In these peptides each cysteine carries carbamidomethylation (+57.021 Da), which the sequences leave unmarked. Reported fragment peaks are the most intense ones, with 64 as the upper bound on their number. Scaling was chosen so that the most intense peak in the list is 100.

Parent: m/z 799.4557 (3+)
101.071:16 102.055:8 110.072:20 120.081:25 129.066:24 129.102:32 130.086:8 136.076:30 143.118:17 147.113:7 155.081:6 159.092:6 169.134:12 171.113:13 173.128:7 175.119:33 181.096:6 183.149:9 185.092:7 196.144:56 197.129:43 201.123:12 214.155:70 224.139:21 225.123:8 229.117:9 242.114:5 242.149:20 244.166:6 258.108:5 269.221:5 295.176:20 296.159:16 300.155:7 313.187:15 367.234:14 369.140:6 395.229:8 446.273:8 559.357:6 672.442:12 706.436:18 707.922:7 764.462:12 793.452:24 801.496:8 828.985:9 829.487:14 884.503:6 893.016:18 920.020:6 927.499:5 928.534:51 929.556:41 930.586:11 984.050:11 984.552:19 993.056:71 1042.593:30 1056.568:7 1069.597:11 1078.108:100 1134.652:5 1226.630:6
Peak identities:
* 101.071 = a1
* 102.055 = immonium E
* 143.118 = internal AV-CO
* 171.113 = internal AV
* 173.128 = internal TV-CO
* 175.119 = y1
* 201.123 = internal TV
* 214.155 = a2
* 224.139 = b2-H2O
* 225.123 = b2-NH3
* 229.117 = internal VE
* 242.149 = b2
* 258.108 = internal QE
* 295.176 = b3-H2O
* 296.159 = b3-NH3
* 300.155 = internal AVE
* 313.187 = b3
* 395.229 = b4-NH3
* 446.273 = y4
* 559.357 = y5
* 672.442 = y6
* 707.922 = y12(2+)
* 764.462 = y13(2+)
* 793.452 = precursor-H2O(3+)
* 828.985 = y14(2+)
* 829.487 = y14(2+) isotope
* 884.503 = y15-NH3(2+)
* 893.016 = y15(2+)
* 920.020 = y16-NH3(2+)
* 928.534 = y16(2+)
* 984.050 = y17-H2O(2+)
* 984.552 = y17-H2O(2+) isotope
* 993.056 = y17(2+)
* 1042.593 = y18(2+)
* 1069.597 = y19-NH3(2+)
* 1078.108 = y19(2+)
* 1134.652 = y20(2+)
ID: QIAVEAQEILRTDKELIATVR (99%)
Modifications: none; Formula: C104H182N30O34; Theoretical neutral mass: 2395.3435 Da; Error: +0.7 ppm; Share of listed intensity explained: 63%; Backbone bonds with an ion: 13 of 20; Taxon: Homo sapiens; Neutral mass: 2395.345 Da; Order taken from the database: L10-E15, A18-V20

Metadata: The origin of the sample is Homo sapiens. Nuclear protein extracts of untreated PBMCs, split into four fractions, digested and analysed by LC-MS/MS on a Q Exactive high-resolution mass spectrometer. Experimental condition: material: peripheral blood mononuclear cells; treatment: untreated control; extract: nuclear proteins; method: Q Exactive LC-MS/MS. The digestion used trypsin. Fragmentation was carried out by HCD.